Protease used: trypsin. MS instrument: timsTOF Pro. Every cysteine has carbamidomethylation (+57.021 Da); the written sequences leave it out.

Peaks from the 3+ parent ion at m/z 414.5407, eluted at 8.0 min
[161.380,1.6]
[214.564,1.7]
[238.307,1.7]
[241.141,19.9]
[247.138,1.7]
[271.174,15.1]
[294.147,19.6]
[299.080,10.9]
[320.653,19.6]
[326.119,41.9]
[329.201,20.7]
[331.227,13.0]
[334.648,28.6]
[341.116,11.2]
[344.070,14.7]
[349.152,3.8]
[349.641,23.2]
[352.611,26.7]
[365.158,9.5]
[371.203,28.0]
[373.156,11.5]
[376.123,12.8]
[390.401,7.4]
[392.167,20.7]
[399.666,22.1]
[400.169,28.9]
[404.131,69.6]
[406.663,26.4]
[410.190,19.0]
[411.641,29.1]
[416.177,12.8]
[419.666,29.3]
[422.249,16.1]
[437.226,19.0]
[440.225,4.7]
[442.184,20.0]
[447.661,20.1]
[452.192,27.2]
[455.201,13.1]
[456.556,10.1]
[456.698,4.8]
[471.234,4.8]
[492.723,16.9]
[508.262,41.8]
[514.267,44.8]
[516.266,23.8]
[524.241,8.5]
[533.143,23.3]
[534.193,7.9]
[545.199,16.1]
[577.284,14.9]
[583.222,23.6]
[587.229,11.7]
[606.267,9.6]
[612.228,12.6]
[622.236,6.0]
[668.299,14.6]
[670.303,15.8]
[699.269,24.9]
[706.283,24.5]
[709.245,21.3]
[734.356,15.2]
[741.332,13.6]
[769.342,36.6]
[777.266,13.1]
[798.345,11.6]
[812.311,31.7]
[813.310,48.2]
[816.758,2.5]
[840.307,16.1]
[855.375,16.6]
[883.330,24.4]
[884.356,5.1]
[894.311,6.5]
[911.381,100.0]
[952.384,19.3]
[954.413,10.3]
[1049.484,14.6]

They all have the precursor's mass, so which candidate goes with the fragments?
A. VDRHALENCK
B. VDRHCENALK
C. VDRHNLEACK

The answer is B, VDRHCENALK. In terms of matched b and y ions, the counts are 4 for A, 7 for B and 4 for C.

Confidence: 0.95
Labelled peaks: b5^2 at 334.65; b3 at 371.20; b4 at 508.26; y8^2 at 514.27; b5 at 668.30; y6 at 734.36; b7 at 911.38